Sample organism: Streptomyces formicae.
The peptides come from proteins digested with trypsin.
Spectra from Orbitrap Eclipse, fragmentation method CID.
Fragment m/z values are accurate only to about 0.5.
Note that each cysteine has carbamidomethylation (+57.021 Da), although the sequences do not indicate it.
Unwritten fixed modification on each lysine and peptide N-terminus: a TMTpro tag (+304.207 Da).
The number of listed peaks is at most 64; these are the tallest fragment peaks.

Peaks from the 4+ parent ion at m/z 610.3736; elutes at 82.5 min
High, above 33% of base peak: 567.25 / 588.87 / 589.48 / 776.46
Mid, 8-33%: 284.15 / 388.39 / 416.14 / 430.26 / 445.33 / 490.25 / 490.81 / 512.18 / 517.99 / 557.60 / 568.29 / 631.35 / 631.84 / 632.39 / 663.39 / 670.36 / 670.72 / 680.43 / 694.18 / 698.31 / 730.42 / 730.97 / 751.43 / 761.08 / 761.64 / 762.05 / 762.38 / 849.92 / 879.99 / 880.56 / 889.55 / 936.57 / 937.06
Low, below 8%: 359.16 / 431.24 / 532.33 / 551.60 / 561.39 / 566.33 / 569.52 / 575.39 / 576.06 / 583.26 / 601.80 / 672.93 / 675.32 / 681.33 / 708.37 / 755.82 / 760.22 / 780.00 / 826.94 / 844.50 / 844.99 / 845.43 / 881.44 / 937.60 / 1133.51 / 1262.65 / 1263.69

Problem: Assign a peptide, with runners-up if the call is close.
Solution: LGGVLKPADVEALHALAR [0.99]

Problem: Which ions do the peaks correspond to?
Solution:
ion	m/z
b6 2+	588.87
y5	567.25
y8	880.56
b9 2+	730.42
y5 2+	284.15
b4	631.35
y4	430.26
y9 2+	490.25
y12 2+	631.84
b15 3+	694.18
b12 2+	879.99
b13 2+	936.57
y6	680.43
y5 iso1	568.29
y7	751.43
y6-NH3	663.39
b14 3+	670.72
b11 2+	844.50
y12	1262.65
y3	359.16
b8 2+	672.93
y12 iso1	1263.69
b10 2+	780.00
b3	532.33
y4 iso1	431.24
y6 iso1	681.33
y11 2+	583.26
y8 iso1	881.44

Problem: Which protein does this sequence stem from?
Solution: NERD domain-containing protein (KY5_5444, A0A291QFS7), residues 244 to 261.

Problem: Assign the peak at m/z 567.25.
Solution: The signal at m/z 567.25 corresponds to y5, namely the last 5 residues (HALAR), charge 1+.

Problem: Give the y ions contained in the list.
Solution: y3, y4, y5, y6, y7, y8, y9, y11 and y12.

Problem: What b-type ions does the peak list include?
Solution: b3, b4, b6, b8, b9, b10, b11, b12, b13, b14 and b15.